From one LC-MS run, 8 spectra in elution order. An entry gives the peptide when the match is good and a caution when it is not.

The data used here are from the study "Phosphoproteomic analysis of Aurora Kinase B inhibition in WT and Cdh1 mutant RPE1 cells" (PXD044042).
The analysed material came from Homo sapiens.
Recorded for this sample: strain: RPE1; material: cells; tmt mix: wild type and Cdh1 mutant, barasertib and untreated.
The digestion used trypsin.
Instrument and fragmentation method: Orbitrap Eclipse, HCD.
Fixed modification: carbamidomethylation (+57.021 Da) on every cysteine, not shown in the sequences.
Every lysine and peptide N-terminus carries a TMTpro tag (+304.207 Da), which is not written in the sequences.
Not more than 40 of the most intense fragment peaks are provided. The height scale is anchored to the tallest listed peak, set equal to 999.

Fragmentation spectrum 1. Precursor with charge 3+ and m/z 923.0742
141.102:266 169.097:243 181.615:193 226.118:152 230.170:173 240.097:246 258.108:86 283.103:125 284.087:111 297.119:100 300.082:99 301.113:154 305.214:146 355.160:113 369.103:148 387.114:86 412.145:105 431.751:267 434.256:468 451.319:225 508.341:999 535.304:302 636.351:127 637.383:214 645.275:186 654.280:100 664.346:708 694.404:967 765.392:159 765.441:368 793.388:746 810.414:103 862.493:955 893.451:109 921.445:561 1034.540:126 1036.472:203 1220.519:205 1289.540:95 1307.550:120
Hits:
1. ETEEQDS(ph)DSAEQGDPAGEGK 80%
2. ETEEQDSDS(ph)AEQGDPAGEGK 20%
The peaks do not settle the modification site.
Peaks accounted for for the leading candidate: 141.10 is PA-28 internal | 169.10 is PA internal | 226.12 is PAG internal | 240.10 is EQ-18 internal | 258.11 is EQ internal | 301.11 is QGD internal | 305.21 is tag ion | 355.16 is PAGE internal | 431.75 is y6(2+) | 434.26 is b1 | 451.32 is y1 | 508.34 is y2 | 535.30 is b2 | 636.35 is a3 | 637.38 is y3 | 664.35 is b3 | 694.40 is y4 | 765.39 is a4 | 765.44 is y5 | 793.39 is b4 | 862.49 is y6 | 893.45 is a5 | 921.45 is b5 | 1034.54 is y8 | 1036.47 is b6 | 1220.52 is b8-98 | 1307.55 is b9-98

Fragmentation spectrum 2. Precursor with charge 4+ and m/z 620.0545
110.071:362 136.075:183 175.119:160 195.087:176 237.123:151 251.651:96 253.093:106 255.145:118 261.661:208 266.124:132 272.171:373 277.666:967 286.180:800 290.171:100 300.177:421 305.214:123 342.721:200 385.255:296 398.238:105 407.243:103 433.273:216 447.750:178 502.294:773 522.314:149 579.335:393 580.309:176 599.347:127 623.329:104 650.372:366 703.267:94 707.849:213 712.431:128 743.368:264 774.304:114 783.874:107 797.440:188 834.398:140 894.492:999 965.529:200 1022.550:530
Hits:
1. QS(ph)PLTYEDHGAPFAGHLPR 99%
Modified residues: phosphorylation on S2; Error: +1.1 ppm; Intensity explained: 71%; Backbone bonds with an ion: 14 of 18; Residues whose order the peaks leave open: S2-L4, Y6-D8
Peaks accounted for: 110.07 is immonium H | 136.08 is immonium Y | 175.12 is y1 | 195.09 is HG internal | 253.09 is DH internal | 255.15 is y2-17 | 261.66 is y4(2+) | 266.12 is HGA internal | 272.17 is y2 | 290.17 is y5(2+) | 305.21 is tag ion | 385.26 is y3 | 433.27 is b1 | 447.75 is y8(2+) | 502.29 is b2-98 | 522.31 is y4 | 579.34 is y5 | 580.31 is y11(2+) | 599.35 is b3-98 | 623.33 is PFAGHL internal | 650.37 is y6 | 707.85 is b10-98(2+) | 712.43 is b4-98 | 743.37 is b11-98(2+) | 783.87 is y14(2+) | 797.44 is y7 | 834.40 is y15(2+) | 894.49 is y8 | 965.53 is y9 | 1022.55 is y10

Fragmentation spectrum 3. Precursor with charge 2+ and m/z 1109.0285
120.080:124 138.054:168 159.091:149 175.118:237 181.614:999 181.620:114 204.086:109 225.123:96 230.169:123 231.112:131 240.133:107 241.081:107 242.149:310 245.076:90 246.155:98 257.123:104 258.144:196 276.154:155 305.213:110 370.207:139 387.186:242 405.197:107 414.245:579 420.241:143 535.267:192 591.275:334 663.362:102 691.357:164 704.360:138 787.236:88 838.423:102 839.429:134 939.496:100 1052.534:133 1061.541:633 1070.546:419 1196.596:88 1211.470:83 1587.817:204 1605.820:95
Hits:
1. DDGVFVQEVTQNS(ph)PAAR 80%
2. DDGVFVQEVT(ph)QNSPAAR 10%
The peaks do not settle the modification site.
Peaks accounted for for the leading candidate: 120.08 is immonium F | 175.12 is y1 | 240.13 is PAA internal | 246.16 is y2 | 305.21 is tag ion | 414.25 is y4 | 420.24 is b1 | 535.27 is b2 | 663.36 is a4 | 691.36 is b4 | 838.42 is b5

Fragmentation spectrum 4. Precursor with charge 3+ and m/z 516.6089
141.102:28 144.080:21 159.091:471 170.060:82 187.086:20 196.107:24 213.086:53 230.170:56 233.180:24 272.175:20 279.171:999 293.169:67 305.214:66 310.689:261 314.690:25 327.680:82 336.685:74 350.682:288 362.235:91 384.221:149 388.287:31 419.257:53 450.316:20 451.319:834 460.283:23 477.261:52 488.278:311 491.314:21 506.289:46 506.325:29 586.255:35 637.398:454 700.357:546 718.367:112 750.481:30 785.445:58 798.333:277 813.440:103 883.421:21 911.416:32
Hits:
1. GGS(ph)PDLWK 99%
Modified residues: phosphorylation on S3; Error: +0.4 ppm; Intensity explained: 61%; Backbone bonds with an ion: 6 of 7; Residues whose order the peaks leave open: P4-D5
Peaks accounted for: 159.09 is immonium W | 213.09 is PD internal | 305.21 is tag ion | 310.69 is y2-17(2+) | 362.24 is b1 | 419.26 is b2 | 451.32 is y1 | 488.28 is b3-98 | 586.26 is b3 | 637.40 is y2 | 700.36 is b5-98 | 750.48 is y3 | 798.33 is b5 | 813.44 is b6-98 | 883.42 is a6 | 911.42 is b6

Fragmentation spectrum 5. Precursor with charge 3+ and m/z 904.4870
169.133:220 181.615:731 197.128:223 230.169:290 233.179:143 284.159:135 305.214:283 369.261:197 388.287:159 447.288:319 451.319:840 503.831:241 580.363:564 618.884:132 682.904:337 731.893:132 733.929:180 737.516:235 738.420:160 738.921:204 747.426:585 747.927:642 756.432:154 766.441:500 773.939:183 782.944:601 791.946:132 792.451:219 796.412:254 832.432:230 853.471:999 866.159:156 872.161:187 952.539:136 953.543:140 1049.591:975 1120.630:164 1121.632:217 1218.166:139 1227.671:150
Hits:
1. KSS(ph)LTQEEAPVSWEK 80%
2. KS(ph)SLTQEEAPVSWEK 20%
The peaks do not settle the modification site.
Peaks accounted for for the leading candidate: 169.13 is PV-28 internal | 197.13 is PV internal | 284.16 is PVS internal | 305.21 is tag ion | 369.26 is b1(2+) | 447.29 is b3-98(2+) | 451.32 is y1 | 503.83 is b4-98(2+) | 580.36 is y2 | 682.90 is b7-98(2+) | 731.89 is b7(2+) | 737.52 is b1 | 747.43 is b8-98(2+) | 747.93 is b8-98(2+) isotope | 766.44 is y3 | 782.94 is b9-98(2+) | 796.41 is b8(2+) | 853.47 is y4 | 952.54 is y5 | 953.54 is y5 isotope | 1049.59 is y6 | 1120.63 is y7 | 1121.63 is y7 isotope

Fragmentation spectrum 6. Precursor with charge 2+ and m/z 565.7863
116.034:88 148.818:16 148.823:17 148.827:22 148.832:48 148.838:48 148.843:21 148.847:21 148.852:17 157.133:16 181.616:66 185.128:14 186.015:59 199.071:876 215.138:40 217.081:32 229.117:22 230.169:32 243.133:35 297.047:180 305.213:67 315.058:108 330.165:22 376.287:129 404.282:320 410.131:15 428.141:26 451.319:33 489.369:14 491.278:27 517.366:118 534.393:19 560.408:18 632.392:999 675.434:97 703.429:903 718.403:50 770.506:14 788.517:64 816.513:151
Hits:
1. VLDALES(ph) 99%
Modified residues: phosphorylation on S7; Error: -1.1 ppm; Intensity explained: 71%; Backbone bonds with an ion: 6 of 6; Residues whose order the peaks leave open: none
Peaks accounted for: 157.13 is AL-28 internal | 185.13 is AL internal | 186.02 is y1 | 215.14 is LE-28 internal | 217.08 is y2-98 | 229.12 is LD internal | 243.13 is LE internal | 297.05 is y2-18 | 305.21 is tag ion | 315.06 is y2 | 330.17 is y3-98 | 376.29 is a1 | 404.28 is b1 | 410.13 is y3-18 | 428.14 is y3 | 489.37 is a2 | 517.37 is b2 | 632.39 is b3 | 675.43 is a4 | 703.43 is b4 | 788.52 is a5 | 816.51 is b5

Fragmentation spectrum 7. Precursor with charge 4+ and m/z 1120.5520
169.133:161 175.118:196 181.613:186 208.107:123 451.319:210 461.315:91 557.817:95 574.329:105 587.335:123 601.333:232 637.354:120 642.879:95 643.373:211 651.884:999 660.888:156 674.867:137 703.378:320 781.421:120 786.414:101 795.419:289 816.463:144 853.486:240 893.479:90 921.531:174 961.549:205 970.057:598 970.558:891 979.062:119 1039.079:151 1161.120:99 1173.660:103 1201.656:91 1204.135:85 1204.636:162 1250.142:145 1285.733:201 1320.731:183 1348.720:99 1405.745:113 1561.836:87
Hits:
1. RGPLSQNGSFGPSPVSGGECS(ph)PPLTVEPPVRPLS(ph)ATLNR 65%
2. RGPLSQNGSFGPS(ph)PVSGGECSPPLTVEPPVRPLS(ph)ATLNR 10%
3. RGPLSQNGSFGPSPVS(ph)GGECSPPLTVEPPVRPLS(ph)ATLNR 10%
The peaks do not settle the modification site.
Peaks accounted for for the leading candidate: 175.12 is y1 | 461.32 is b1 | 557.82 is b8(2+) | 574.33 is y5 | 601.33 is b9(2+) | 637.35 is PPLTVE internal | 651.88 is y12-98(2+) | 674.87 is b10(2+) | 703.38 is b11(2+) | 786.41 is b13-18(2+) | 795.42 is b13(2+) | 816.46 is y15-98(2+) | 853.49 is y8-98 | 893.48 is b15(2+) | 921.53 is y17-98(2+) | 970.06 is y18-98(2+) | 970.56 is y18-98(2+) isotope | 1173.66 is a9 | 1201.66 is b9 | 1320.73 is a10 | 1348.72 is b10 | 1405.75 is b11

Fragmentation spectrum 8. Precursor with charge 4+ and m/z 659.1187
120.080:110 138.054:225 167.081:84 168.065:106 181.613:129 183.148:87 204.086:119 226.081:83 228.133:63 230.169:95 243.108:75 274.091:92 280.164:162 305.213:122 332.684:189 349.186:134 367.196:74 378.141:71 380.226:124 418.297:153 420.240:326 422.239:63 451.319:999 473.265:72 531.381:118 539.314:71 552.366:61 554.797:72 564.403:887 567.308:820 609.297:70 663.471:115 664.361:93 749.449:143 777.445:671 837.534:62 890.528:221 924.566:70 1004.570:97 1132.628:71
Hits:
1. DFPLLNQSIS(ph)PLSSSVLK 80%
2. DFPLLNQS(ph)ISPLSSSVLK 20%
The peaks do not settle the modification site.
Peaks accounted for for the leading candidate: 120.08 is immonium F | 228.13 is LN internal | 243.11 is NQ internal | 305.21 is tag ion | 378.14 is IS(ph)P internal | 420.24 is b1 | 451.32 is y1 | 539.31 is a2 | 564.40 is y2 | 567.31 is b2 | 663.47 is y3 | 664.36 is b3 | 749.45 is a4 | 777.45 is b4 | 837.53 is y5 | 890.53 is b5 | 924.57 is y6 | 1004.57 is b6 | 1132.63 is b7